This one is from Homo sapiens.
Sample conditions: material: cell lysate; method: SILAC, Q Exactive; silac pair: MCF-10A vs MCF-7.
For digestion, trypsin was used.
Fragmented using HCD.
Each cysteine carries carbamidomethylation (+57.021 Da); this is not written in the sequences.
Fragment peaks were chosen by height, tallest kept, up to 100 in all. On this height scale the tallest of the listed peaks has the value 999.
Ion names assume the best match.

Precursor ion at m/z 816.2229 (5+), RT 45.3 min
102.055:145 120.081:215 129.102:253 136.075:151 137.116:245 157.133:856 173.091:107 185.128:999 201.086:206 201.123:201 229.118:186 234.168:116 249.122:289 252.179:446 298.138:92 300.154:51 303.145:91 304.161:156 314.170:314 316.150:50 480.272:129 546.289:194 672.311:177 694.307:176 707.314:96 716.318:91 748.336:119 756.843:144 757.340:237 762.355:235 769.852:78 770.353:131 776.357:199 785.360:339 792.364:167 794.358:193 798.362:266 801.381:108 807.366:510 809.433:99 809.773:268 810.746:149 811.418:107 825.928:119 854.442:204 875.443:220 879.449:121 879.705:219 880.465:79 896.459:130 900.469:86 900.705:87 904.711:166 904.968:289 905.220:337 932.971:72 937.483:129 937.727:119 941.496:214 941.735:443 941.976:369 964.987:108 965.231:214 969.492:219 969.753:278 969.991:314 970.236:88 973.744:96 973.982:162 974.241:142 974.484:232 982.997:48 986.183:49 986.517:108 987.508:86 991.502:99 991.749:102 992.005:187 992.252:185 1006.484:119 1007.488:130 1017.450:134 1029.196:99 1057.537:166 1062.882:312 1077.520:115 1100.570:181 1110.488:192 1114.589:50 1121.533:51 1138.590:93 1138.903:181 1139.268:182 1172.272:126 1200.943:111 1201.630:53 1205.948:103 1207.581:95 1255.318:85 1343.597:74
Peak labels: 304.161 -> y(2), 546.289 -> y(4), 762.355 -> y(6), 875.443 -> y(7), 1006.484 -> y(8), 1077.520 -> y(9), 672.311 -> y(11)^2+, 986.183 -> y(25)^3+, 1029.196 -> y(26)^3+, 1062.882 -> y(27)^3+, 1100.570 -> y(28)^3+, 1138.590 -> y(29)^3+, 1172.272 -> y(30)^3+, 1205.948 -> y(31)^3+, 185.128 -> b(2), 314.170 -> b(3), 991.502 -> b(9), 1139.268 -> b(30)^3+, 904.968 -> y(15)-H2O^2+, 974.484 -> b(9)-NH3, 157.133 -> a(2), 102.055 -> imm(E), 120.081 -> imm(F), 986.517 -> y(25)^3+ isotope, 1007.488 -> y(8) isotope
Likeliest peptide: IAEFTTNLTEEEEKSKSLAKLKNKHEAMITDLEER via the M+1 peak 85%
Explained intensity: 32%
Cleavages seen: 17 of 34
Measured neutral mass: 4076.078 Da (M+1 peak)